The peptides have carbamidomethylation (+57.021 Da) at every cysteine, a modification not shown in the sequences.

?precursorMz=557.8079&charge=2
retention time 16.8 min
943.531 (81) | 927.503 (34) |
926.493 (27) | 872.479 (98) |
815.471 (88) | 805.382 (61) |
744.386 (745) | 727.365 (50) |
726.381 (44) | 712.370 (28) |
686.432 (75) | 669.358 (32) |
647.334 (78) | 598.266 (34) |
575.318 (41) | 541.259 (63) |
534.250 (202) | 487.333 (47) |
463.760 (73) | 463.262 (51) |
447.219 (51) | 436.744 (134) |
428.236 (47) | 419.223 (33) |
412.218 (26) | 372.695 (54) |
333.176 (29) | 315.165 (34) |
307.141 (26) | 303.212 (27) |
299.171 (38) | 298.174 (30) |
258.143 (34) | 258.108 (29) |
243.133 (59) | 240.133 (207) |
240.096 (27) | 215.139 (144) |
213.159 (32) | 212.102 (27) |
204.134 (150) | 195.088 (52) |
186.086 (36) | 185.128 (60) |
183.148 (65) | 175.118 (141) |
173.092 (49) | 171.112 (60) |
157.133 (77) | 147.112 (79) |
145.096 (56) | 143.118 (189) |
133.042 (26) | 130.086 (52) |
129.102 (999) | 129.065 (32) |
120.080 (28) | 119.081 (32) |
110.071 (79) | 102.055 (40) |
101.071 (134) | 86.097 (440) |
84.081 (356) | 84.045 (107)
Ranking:
- LEKPISNEGK	99%
Intensity explained: 64%
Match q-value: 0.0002
Observed mass: 1113.601 Da
Marked peaks: 147.112: y1 +K, 204.134: y2 +G, 333.176: y3 +E, 447.219: y4 +N, 534.250: y5 +S, 647.334: y6 +I, 744.386: y7 +P, 372.695: y7^2, 872.479: y8 +K, 436.744: y8^2, 243.133: b2 +LE, 129.102: y1-H2O, 130.086: y1-NH3, 315.165: y3-H2O, 726.381: y7-H2O, 727.365: y7-NH3, 215.139: a2, 298.174: int. PIS, 412.218: int. PISN, 541.259: int. PISNE, 84.045: Imm-E-H2O, 84.081: Imm-K-NH3, 86.097: Imm-L/I, 102.055: Imm-E

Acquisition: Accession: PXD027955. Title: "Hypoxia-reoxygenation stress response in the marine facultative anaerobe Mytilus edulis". The biological material was derived from Mytilus edulis. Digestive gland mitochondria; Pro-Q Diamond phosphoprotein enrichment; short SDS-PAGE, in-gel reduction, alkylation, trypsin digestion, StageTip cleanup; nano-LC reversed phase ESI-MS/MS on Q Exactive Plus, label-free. Conditions of this sample: material: digestive gland mitochondria; extract: phosphoprotein enrichment; treatment: hypoxia-reoxygenation (10 min anoxia, 15 min reoxygenation). Cleavage enzyme: trypsin.